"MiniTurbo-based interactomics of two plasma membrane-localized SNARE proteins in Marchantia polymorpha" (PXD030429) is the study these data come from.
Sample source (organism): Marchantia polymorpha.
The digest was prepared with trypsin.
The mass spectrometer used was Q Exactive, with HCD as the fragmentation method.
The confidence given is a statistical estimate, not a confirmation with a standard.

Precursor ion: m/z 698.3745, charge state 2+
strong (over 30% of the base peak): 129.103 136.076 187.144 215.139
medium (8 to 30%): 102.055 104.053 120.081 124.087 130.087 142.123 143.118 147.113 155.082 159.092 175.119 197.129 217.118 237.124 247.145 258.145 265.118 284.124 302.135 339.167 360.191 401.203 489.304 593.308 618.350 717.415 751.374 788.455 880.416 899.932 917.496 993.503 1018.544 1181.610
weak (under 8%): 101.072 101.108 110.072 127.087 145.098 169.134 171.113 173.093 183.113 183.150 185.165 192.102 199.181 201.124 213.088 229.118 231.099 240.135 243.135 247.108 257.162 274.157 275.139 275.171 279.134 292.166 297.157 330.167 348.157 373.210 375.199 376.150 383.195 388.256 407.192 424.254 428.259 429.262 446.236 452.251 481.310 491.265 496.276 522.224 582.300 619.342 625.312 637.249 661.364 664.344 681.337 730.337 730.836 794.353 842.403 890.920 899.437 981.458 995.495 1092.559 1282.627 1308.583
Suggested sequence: ITYTEAVETLQK, high
Modified residues: none; Theoretical neutral mass: 1394.7293 Da; Mass error: +3.7 ppm; Share of listed intensity explained: 45%; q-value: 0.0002; Measured neutral mass: 1394.734 Da; Order not shown by the fragments: I1-T2
Labelled peaks:
129.103: y1-H2O+
136.076: imm Y
187.144: a2+
215.139: b2+
1018.544: y9+
788.455: y7+
917.496: y8+
1181.610: y10+
147.113: y1+
618.350: y5+
717.415: y6+
489.304: y4+
258.145: y2-NH3+
102.055: imm E
197.129: b2-H2O+
360.191: b3-H2O+
130.087: y1-NH3+
101.072: imm Q
275.171: y2+
330.167: int VET
388.256: y3+
582.300: y10-H2O++
257.162: y2-H2O+
101.108: imm K
Probable co-eluting peptide: ATEVLESAFAAER (2+, m/z 697.35): b2+ 173.093, y1+ 175.119, b3+ 302.135, y3+ 375.199, b4+ 401.203, y4+ 446.236, y5+ 593.308, y6+ 664.344, y7+ 751.374, y8+ 880.416, y9+ 993.503